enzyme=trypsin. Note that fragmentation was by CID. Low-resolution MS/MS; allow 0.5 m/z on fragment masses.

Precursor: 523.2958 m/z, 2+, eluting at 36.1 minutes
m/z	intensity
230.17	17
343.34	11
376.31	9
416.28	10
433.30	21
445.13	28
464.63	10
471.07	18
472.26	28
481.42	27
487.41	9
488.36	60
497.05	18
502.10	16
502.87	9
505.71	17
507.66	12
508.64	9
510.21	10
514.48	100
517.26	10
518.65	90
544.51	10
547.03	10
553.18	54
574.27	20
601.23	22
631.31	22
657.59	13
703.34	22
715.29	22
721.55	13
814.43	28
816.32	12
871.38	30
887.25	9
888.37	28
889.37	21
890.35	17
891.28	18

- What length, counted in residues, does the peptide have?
  Its length is 7 residues.

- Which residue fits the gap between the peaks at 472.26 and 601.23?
  Gap of 128.97 observed, consistent with residue mass 129.04 for glutamate (E).

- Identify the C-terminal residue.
  R (arginine).

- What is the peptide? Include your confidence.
  [+229.1629]-IEENVGR (99%)

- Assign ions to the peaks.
  343.34 b1 or y6-H2O++
445.13 y4
472.26 b2
514.48 prec-H2O++
574.27 y5
601.23 b3
703.34 y6
715.29 b4
814.43 b5
871.38 b6

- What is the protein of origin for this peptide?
  Ca2+-dependent secretion activator (Cadps, A0A286YE00), residues 54 to 60.

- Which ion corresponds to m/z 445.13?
  m/z 445.13 = y4; the last 4 residues (NVGR), charge 1+.